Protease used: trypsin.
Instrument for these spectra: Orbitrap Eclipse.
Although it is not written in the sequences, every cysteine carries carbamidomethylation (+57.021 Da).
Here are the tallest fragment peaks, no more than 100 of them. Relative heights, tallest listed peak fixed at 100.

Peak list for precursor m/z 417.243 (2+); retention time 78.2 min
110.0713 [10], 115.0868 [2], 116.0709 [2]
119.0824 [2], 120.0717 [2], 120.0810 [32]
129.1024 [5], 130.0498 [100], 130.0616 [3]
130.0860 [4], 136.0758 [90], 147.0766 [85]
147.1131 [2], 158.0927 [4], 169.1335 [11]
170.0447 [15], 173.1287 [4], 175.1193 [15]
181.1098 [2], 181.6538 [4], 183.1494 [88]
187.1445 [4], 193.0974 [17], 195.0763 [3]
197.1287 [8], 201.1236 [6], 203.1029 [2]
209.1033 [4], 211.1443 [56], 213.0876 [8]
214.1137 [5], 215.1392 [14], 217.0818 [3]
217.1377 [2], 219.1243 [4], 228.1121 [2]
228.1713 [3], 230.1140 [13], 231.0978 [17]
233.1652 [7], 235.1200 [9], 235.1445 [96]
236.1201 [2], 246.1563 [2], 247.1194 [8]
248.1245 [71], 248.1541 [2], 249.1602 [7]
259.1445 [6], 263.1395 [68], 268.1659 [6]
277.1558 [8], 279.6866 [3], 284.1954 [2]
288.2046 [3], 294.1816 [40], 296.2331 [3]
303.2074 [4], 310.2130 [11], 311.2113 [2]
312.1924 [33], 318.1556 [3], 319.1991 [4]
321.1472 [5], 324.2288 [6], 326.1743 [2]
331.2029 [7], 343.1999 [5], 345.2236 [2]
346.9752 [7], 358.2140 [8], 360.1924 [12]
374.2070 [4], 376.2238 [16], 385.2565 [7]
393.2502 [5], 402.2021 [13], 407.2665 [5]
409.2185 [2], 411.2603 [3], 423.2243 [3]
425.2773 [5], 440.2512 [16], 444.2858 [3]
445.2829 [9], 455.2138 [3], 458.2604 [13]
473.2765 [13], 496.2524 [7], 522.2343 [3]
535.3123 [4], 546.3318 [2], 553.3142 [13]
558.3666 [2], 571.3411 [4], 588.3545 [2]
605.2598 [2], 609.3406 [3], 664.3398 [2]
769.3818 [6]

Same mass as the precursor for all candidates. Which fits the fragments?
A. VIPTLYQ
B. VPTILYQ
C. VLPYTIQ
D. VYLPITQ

D fits best.

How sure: 0.95
Identified fragments: y1-NH3 (130.0498), immonium Y (136.0758), y1 (147.0766), int LP-CO (183.1494), int IT-CO (187.1445), int IT-H2O (197.1287), int LP (211.1443), int IT (215.1392), y2-H2O (230.1140), y2-NH3 (231.0978), a2 (235.1445), y2 (248.1245), int YL-CO (249.1602), b2 (263.1395), int YL (277.1558), int PIT-H2O (294.1816), int PIT (312.1924), int LPI (324.2288), y3-H2O (343.1999), b3-H2O (358.2140), int YLP (374.2070), b3 (376.2238), int LPIT (425.2773), y4-H2O (440.2512), a4 (445.2829), y4 (458.2604), b4 (473.2765), y5 (571.3411)